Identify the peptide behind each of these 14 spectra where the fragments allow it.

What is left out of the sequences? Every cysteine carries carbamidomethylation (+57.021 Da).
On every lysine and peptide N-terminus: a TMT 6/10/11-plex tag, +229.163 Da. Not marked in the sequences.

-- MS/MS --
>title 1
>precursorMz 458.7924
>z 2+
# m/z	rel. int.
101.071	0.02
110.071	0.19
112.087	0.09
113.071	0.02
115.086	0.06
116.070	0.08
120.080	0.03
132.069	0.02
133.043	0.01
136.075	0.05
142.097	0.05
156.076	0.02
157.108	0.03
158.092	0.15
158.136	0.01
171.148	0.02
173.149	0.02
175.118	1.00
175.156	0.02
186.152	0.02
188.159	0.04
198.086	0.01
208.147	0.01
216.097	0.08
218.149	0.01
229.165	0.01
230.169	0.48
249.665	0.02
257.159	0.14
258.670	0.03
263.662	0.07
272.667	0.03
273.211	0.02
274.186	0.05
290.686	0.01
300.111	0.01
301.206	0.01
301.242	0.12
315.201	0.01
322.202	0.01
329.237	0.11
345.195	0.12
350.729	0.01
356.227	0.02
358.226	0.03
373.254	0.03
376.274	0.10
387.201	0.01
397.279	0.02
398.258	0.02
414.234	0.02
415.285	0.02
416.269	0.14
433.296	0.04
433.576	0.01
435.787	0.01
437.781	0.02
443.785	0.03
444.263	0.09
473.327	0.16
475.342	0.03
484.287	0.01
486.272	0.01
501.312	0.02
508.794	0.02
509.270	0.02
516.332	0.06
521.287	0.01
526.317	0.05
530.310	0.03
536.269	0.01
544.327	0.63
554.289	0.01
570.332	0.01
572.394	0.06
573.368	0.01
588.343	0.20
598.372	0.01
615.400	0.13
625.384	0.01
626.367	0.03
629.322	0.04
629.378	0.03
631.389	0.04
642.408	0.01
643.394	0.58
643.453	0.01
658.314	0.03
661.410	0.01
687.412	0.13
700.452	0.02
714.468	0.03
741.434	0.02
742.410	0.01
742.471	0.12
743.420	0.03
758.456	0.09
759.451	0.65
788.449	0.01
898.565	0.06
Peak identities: no assignments
Rank 1: not identified

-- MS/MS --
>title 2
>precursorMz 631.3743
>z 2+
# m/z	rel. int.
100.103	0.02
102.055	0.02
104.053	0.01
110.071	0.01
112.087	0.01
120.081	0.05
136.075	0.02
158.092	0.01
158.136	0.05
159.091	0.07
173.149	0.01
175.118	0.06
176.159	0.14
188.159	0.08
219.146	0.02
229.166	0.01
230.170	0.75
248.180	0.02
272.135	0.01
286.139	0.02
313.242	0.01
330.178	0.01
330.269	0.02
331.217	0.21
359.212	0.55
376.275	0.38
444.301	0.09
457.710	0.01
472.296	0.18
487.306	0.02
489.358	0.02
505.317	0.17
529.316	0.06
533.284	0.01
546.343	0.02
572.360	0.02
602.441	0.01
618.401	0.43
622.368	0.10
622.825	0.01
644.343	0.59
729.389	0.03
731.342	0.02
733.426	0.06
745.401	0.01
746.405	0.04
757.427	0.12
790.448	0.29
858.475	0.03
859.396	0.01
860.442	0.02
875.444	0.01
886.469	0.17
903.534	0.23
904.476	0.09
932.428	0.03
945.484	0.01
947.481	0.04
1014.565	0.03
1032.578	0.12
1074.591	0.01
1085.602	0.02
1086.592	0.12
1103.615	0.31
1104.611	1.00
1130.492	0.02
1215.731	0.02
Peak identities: 376.275 y1, 505.317 y2, 618.401 y3, 733.426 y4, 790.448 y5, 903.534 y6, 359.212 b1, 472.296 b2, 529.316 b3, 644.343 b4, 757.427 b5, 886.469 b6, 487.306 y2-H2O, 331.217 a1, 444.301 a2, 858.475 a6, 622.368 p-H2O^2+, 286.139 internal IGD, 102.055 immonium E, 230.170 whole tag
Rank 1: EIGDIEK (fairly high)

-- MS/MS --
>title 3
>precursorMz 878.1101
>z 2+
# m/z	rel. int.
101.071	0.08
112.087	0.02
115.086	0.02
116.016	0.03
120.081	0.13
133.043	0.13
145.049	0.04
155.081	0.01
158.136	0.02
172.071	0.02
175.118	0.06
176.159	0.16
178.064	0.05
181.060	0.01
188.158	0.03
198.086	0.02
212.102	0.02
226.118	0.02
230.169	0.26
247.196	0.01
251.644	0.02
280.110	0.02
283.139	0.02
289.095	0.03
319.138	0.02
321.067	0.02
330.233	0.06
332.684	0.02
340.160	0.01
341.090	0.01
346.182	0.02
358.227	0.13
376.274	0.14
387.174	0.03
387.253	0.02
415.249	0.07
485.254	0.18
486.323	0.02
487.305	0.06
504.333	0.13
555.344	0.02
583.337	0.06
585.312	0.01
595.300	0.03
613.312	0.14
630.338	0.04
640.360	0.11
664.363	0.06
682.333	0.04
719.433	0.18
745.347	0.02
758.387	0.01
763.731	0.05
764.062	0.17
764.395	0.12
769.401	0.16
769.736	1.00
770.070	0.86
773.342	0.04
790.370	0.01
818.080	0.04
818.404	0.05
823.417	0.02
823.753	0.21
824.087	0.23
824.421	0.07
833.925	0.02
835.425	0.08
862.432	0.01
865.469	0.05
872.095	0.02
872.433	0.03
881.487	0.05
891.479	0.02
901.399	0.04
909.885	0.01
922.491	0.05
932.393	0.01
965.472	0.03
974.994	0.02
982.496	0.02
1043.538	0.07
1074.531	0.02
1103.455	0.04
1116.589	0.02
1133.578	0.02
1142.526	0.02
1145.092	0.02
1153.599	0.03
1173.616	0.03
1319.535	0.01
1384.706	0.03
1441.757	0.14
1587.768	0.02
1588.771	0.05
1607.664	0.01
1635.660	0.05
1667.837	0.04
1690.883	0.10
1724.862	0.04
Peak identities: no assignments
Rank 1: no reliable match

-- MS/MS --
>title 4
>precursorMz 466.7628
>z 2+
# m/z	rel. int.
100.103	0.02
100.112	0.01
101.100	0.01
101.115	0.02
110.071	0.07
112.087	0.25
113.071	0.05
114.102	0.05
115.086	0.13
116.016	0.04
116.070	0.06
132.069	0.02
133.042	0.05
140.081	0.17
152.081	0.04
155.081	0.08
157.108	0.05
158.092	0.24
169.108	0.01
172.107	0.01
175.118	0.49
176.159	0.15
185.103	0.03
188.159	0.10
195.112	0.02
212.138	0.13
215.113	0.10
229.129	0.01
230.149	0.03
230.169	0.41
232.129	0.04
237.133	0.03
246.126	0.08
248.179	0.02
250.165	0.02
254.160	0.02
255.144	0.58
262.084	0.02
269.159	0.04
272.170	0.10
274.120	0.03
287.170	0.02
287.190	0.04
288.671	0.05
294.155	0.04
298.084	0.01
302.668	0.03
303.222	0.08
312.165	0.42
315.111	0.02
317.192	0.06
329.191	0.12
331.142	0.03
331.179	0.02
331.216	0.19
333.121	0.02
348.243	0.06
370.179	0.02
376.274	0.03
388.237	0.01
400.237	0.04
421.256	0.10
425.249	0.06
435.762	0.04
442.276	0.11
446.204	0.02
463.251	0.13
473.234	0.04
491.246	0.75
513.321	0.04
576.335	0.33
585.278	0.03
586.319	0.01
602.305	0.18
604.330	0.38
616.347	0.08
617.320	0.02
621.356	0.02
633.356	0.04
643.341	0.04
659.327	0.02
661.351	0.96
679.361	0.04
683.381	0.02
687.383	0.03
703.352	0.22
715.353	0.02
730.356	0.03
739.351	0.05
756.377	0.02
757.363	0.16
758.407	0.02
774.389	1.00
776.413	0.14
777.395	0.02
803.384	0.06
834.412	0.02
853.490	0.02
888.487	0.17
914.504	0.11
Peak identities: 175.118 y1, 272.170 y2, 329.191 y3, 287.190 b1, 604.330 b4, 661.351 b5, 758.407 b6, 157.108 y1-H2O, 158.092 y1-NH3, 254.160 y2-H2O, 255.144 y2-NH3, 312.165 y3-NH3, 586.319 b4-H2O, 643.341 b5-H2O, 576.335 a4, 633.356 a5, 112.087 immonium R-NH3, 230.169 whole tag
Rank 1: GVM[+15.9949]AGPR (low)

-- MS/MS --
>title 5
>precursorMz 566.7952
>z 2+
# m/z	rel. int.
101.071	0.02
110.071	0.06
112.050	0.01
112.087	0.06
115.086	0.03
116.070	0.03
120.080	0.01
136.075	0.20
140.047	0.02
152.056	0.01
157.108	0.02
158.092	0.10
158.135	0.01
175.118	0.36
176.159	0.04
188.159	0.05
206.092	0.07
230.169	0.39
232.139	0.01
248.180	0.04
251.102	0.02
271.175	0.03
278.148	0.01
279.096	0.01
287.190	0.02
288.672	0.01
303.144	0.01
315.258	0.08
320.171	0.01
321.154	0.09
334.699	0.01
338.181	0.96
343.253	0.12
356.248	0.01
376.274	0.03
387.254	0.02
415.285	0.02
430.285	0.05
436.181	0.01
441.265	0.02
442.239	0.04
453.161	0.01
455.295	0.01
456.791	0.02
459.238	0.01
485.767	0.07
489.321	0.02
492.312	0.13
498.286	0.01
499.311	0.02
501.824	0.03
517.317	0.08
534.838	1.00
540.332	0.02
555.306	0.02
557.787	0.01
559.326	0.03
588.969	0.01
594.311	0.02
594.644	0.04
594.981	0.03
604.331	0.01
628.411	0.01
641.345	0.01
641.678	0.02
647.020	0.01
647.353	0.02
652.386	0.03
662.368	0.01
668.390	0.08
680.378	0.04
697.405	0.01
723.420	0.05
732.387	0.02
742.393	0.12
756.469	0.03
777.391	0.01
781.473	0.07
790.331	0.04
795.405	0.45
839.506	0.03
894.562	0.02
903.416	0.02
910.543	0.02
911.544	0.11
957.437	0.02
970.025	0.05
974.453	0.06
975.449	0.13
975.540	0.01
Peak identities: 175.118 y1, 338.181 y2, 790.331 y6, 343.253 b1, 430.285 b2, 517.317 b3, 680.378 b4, 795.405 b5, 157.108 y1-H2O, 158.092 y1-NH3, 320.171 y2-H2O, 321.154 y2-NH3, 436.181 y3-NH3, 662.368 b4-H2O, 777.391 b5-H2O, 315.258 a1, 489.321 a3, 652.386 a4, 557.787 p-H2O^2+, 251.102 internal SY, 279.096 internal YD, 453.161 internal SSYD, 112.087 immonium R-NH3, 136.075 immonium Y, 230.169 whole tag
Rank 1: ISSYDYR (medium)

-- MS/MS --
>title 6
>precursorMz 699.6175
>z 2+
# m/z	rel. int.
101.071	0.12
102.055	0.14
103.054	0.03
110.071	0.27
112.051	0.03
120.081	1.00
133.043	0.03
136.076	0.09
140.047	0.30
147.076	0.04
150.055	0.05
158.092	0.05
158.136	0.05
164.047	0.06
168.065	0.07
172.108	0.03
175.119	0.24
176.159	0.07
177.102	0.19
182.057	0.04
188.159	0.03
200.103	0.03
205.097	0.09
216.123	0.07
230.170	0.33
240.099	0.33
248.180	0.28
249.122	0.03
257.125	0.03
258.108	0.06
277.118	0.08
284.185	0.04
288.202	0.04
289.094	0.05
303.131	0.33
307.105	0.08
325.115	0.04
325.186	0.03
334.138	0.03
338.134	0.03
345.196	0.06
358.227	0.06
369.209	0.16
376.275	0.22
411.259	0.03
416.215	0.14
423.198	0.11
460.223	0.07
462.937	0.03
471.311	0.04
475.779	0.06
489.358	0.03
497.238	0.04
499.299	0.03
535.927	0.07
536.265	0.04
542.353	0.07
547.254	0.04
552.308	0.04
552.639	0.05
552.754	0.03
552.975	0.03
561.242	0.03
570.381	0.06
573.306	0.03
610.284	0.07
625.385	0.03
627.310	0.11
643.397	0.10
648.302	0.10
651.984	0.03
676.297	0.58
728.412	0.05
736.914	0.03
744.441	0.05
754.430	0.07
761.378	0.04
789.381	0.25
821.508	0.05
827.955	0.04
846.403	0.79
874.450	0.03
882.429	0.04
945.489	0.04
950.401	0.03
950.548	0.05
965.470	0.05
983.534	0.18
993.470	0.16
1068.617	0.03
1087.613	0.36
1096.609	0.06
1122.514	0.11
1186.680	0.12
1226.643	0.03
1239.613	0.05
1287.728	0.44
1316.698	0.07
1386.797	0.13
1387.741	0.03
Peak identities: no assignments
Rank 1: no peptide assigned

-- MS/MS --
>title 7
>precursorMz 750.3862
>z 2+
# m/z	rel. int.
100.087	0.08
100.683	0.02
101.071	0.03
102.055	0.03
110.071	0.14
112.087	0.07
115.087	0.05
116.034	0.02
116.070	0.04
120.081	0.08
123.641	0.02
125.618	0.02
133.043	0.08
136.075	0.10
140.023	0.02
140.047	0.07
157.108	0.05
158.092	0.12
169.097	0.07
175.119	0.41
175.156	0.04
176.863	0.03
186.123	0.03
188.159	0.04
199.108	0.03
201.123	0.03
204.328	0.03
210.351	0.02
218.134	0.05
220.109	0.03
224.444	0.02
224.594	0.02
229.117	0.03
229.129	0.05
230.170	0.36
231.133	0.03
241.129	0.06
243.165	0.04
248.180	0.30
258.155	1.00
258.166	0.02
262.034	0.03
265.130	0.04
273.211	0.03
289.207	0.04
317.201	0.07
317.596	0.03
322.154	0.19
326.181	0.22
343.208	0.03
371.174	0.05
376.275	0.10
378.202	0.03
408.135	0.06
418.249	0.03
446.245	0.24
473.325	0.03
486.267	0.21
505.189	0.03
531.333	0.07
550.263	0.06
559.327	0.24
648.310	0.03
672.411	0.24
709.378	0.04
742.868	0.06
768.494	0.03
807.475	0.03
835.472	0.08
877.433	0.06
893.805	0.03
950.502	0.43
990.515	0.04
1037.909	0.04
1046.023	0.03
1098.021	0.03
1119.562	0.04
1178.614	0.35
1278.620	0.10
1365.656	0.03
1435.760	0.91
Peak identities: no assignments
Rank 1: not identified

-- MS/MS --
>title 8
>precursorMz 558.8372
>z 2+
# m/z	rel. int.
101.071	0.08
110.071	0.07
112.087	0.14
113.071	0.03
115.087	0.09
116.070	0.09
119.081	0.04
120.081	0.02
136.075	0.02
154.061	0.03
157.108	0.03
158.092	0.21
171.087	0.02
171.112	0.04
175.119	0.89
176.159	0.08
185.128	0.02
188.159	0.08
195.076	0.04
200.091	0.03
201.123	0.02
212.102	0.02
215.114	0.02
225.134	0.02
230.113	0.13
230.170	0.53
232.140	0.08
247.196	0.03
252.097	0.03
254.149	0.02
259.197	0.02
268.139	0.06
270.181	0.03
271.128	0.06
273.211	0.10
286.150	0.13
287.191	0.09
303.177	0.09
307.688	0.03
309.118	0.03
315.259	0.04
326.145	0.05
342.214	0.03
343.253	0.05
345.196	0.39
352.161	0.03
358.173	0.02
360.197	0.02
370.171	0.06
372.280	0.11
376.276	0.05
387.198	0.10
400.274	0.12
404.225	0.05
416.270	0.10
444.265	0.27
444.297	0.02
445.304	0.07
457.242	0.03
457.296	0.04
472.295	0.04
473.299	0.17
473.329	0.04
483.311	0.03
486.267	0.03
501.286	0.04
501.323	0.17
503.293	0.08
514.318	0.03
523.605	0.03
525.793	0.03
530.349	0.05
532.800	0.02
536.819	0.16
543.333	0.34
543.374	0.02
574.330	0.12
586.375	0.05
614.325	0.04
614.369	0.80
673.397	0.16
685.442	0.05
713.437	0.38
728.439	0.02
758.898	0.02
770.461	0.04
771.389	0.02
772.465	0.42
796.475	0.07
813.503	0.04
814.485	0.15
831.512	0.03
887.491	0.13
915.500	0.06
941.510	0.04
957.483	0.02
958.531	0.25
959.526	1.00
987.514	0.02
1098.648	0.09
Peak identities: 175.119 y1, 303.177 y2, 404.225 y3, 503.293 y4, 574.330 y5, 673.397 y6, 772.465 y7, 345.196 b1, 444.265 b2, 543.333 b3, 614.369 b4, 713.437 b5, 814.485 b6, 157.108 y1-H2O, 158.092 y1-NH3, 286.150 y2-NH3, 387.198 y3-NH3, 486.267 y4-NH3, 796.475 b6-H2O, 416.270 a2, 586.375 a4, 685.442 a5, 171.112 internal VA, 201.123 internal VT, 212.102 internal TQ-H2O, 230.113 internal TQ, 270.181 internal VVA, 101.071 immonium Q, 112.087 immonium R-NH3, 230.170 whole tag
Rank 1: DVVAVTQR (fairly high)

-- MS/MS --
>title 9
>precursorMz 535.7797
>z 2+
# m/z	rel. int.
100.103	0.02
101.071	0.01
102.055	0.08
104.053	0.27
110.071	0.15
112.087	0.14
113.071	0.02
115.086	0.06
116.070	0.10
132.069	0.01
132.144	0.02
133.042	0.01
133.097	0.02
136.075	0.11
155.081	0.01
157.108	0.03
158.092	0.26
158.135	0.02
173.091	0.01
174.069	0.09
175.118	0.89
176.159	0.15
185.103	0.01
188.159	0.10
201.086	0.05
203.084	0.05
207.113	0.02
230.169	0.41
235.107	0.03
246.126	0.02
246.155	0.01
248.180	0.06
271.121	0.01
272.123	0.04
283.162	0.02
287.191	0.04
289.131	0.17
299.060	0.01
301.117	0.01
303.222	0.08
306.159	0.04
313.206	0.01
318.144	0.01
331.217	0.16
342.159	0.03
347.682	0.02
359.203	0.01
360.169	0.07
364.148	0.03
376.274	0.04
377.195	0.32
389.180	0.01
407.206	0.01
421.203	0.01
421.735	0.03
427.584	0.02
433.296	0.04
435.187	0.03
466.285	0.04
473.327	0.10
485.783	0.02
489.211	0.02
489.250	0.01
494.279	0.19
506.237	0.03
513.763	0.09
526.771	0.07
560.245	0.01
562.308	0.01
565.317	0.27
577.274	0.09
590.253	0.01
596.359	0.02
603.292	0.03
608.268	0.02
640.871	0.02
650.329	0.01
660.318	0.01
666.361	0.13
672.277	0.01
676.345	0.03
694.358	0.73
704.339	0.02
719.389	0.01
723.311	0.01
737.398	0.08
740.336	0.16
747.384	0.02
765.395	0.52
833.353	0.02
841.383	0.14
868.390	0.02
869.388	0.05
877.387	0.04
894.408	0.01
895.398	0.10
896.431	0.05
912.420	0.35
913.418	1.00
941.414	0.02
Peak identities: 175.118 y1, 306.159 y2, 377.195 y3, 506.237 y4, 577.274 y5, 740.336 y6, 331.217 b1, 494.279 b2, 565.317 b3, 694.358 b4, 765.395 b5, 896.431 b6, 157.108 y1-H2O, 158.092 y1-NH3, 289.131 y2-NH3, 360.169 y3-NH3, 489.211 y4-NH3, 560.245 y5-NH3, 723.311 y6-NH3, 676.345 b4-H2O, 747.384 b5-H2O, 303.222 a1, 466.285 a2, 666.361 a4, 737.398 a5, 526.771 p-H2O^2+, 173.091 internal AE-CO, 201.086 internal AE, 203.084 internal AM, 207.113 internal YA-CO, 235.107 internal YA, 272.123 internal AEA, 364.148 internal YAE, 435.187 internal YAEA, 102.055 immonium E, 104.053 immonium M, 112.087 immonium R-NH3, 136.075 immonium Y, 230.169 whole tag
Rank 1: TYAEAMR (fairly high)

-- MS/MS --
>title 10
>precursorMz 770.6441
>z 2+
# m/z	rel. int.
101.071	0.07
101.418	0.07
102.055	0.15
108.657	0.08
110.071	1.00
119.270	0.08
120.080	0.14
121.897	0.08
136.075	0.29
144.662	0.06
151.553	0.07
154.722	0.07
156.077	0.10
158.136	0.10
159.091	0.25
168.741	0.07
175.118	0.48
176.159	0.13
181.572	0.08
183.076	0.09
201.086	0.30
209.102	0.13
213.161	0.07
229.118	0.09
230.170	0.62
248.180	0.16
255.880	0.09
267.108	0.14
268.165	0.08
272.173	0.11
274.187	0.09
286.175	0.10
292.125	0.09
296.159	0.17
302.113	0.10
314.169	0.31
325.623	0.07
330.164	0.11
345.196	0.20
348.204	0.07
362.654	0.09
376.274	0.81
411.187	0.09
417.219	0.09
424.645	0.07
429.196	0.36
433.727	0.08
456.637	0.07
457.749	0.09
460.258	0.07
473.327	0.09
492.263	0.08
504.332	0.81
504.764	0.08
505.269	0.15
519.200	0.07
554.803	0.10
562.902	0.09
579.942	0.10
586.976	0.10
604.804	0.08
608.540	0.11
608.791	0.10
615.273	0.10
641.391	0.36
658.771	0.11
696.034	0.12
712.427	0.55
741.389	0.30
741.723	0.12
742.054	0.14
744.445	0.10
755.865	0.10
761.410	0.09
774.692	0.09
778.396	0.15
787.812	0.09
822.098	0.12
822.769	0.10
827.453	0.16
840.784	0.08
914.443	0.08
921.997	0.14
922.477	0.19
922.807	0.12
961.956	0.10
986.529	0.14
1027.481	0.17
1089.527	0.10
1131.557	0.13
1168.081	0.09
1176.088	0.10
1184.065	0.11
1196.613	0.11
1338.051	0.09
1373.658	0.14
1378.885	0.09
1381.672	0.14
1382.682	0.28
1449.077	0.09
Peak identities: no assignments
Rank 1: unknown

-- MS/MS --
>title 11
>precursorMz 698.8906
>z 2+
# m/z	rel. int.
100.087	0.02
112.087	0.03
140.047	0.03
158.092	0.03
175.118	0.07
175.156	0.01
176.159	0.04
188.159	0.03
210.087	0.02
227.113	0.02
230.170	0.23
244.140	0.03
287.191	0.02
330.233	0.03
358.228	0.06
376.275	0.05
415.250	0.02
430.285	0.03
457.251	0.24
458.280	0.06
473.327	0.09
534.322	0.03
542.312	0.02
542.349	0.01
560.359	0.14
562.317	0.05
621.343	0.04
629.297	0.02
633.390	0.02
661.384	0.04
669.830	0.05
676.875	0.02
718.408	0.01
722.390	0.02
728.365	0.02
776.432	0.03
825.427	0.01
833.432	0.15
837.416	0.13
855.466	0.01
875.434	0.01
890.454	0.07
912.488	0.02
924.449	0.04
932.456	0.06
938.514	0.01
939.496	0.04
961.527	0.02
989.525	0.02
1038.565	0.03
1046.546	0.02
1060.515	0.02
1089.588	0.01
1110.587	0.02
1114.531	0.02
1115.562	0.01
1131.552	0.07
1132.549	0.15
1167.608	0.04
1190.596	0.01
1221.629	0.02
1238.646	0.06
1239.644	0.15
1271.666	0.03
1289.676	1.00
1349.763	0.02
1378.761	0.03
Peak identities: 376.275 y1, 473.327 y2, 560.359 y3, 776.432 y5, 939.496 y6, 1038.565 y7, 458.280 b2, 621.343 b3, 722.390 b4, 837.416 b5, 924.449 b6, 542.349 y3-H2O, 430.285 a2, 230.170 whole tag
Rank 1: EVYTDSPK (fairly high)

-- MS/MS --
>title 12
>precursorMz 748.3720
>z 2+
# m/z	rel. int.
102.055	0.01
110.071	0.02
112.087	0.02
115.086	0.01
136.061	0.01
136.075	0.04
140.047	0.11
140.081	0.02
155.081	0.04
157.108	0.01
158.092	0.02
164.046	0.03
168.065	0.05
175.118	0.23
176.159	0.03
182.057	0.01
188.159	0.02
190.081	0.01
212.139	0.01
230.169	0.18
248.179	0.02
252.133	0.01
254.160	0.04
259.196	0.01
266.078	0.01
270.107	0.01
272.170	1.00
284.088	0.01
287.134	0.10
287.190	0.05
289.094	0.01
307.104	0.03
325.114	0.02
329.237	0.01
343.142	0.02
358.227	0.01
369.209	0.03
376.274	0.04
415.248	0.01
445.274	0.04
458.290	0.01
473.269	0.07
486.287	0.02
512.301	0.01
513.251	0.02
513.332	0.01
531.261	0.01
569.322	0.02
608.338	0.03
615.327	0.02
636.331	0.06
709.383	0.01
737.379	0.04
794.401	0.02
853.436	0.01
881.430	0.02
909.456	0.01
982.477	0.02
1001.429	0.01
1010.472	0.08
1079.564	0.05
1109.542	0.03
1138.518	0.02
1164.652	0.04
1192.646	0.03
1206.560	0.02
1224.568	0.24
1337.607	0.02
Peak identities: 175.118 y1, 272.170 y2, 287.190 b1, 473.269 b2, 636.331 b3, 737.379 b4, 794.401 b5, 881.430 b6, 1010.472 b7, 1109.542 b8, 1224.568 b9, 157.108 y1-H2O, 158.092 y1-NH3, 254.160 y2-H2O, 1206.560 b9-H2O, 259.196 a1, 445.274 a2, 608.338 a3, 709.383 a4, 853.436 a6, 982.477 a7, 102.055 immonium E, 112.087 immonium R-NH3, 136.075 immonium Y, 230.169 whole tag
Rank 1: GWYTGSEVDPR (high)

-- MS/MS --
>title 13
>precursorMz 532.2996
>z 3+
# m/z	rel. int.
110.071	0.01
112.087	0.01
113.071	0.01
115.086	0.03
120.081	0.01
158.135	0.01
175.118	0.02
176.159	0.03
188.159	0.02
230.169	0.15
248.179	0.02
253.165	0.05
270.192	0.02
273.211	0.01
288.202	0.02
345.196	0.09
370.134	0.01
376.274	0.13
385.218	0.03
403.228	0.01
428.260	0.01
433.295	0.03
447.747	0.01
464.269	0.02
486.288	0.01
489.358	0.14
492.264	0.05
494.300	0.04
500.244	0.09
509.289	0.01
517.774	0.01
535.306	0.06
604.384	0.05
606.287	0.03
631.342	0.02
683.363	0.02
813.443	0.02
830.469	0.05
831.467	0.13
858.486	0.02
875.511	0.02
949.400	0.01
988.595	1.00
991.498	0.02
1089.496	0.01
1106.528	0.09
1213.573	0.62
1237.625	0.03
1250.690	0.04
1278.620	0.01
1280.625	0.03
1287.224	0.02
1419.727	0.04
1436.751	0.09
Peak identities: 376.274 y1, 489.358 y2, 604.384 y3, 875.511 y5, 988.595 y6, 1250.690 y8, 345.196 b1, 492.264 b2, 991.498 b6, 1106.528 b7, 858.486 y5-NH3, 486.288 y6-NH3^2+, 1089.496 b7-NH3, 464.269 a2, 270.192 internal IR, 385.218 internal DIR, 500.244 internal DIRD, 112.087 immonium R-NH3, 120.081 immonium F, 230.169 whole tag
Rank 1: DFDIRDDIK (fairly high)

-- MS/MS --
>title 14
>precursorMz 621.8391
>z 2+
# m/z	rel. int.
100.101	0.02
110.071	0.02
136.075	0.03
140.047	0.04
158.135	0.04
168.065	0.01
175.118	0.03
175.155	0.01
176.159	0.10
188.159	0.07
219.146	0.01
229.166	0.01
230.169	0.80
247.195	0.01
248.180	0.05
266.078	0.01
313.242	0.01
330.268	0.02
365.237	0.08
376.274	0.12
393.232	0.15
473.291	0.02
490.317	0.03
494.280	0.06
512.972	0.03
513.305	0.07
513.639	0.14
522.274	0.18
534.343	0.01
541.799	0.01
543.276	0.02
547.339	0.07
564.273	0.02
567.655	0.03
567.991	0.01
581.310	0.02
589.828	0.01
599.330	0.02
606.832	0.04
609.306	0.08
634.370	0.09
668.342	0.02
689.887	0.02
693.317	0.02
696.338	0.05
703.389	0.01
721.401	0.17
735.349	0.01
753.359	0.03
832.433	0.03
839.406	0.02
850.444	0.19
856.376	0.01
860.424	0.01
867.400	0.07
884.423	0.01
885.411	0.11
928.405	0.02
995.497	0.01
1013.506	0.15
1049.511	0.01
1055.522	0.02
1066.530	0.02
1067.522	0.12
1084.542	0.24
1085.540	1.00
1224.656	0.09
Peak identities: 376.274 y1, 490.317 y2, 634.370 y4, 721.401 y5, 850.444 y6, 393.232 b1, 522.274 b2, 609.306 b3, 753.359 b5, 867.400 b6, 473.291 y2-NH3, 703.389 y5-H2O, 832.433 y6-H2O, 735.349 b5-H2O, 365.237 a1, 494.280 a2, 581.310 a3, 839.406 a6, 136.075 immonium Y, 230.169 whole tag
Rank 1: YESGSNK (very low)

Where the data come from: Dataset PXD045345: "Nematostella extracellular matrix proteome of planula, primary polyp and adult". Sample from Nematostella vectensis. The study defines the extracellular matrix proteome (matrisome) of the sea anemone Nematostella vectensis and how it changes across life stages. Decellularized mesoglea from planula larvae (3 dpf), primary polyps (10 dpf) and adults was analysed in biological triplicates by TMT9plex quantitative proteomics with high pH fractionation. Enzyme used for proteolysis: trypsin. Instrument: Q Exactive.